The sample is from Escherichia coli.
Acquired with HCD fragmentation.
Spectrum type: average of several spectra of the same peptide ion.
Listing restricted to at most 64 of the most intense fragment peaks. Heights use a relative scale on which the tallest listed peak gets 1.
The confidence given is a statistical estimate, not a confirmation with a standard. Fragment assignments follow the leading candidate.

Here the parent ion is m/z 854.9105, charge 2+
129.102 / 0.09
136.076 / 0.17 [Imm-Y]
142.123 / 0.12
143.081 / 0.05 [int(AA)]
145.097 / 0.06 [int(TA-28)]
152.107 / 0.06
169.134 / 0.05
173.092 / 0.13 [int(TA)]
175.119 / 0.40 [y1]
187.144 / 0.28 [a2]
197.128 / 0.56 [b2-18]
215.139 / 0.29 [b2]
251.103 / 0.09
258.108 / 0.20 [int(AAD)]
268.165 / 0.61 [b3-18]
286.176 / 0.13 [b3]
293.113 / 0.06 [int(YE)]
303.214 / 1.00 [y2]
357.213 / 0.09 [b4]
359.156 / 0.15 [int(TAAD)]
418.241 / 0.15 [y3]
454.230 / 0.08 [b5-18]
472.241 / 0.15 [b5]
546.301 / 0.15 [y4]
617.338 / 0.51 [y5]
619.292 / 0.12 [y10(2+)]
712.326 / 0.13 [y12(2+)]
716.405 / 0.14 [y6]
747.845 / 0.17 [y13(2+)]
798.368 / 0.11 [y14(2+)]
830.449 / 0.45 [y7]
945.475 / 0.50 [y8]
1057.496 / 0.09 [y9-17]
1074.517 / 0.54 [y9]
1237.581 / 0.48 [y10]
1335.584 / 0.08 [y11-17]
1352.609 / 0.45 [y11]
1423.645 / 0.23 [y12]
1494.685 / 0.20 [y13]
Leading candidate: LTAADYEDNVAQDKR (99%)
Formula: C71H113N21O28 | Calculated mass: 1707.8064 Da | Cleavages seen: 14 of 14